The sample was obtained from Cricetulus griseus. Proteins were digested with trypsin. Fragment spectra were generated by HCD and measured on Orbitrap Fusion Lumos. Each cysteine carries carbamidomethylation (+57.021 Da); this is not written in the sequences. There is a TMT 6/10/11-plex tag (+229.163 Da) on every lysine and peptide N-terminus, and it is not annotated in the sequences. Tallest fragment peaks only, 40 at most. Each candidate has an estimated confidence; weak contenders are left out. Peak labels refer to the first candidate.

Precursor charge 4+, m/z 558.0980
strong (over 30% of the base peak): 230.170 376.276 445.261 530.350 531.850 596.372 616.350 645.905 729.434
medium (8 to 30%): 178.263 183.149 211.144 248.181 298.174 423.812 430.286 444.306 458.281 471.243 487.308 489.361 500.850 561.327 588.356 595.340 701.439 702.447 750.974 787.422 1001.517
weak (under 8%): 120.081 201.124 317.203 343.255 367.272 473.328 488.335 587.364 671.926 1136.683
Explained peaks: 376.276 y1+; 367.272 y2++; 423.812 y3++; 488.335 y4++; 531.850 y5++; 596.372 y6++; 645.905 y7++; 702.447 y8++; 750.974 y9++; 317.203 b1+; 430.286 b2+; 487.308 b3+; 616.350 b4+; 729.434 b5+; 587.364 y6-H2O++; 588.356 a4+; 701.439 a5+; 183.149 internal-IP-CO; 211.144 internal-IP; 230.170 cleaved tag
Sequence: SLGEIPIVESEIKK
How sure: 99%
Other possibilities: none
Calculated mass: 2228.3600 Da | Precursor mass error: +1.3 ppm | Explained intensity: 66% | Bonds covered: 13 of 13 | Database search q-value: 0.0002 | Measured neutral mass: 2228.363 Da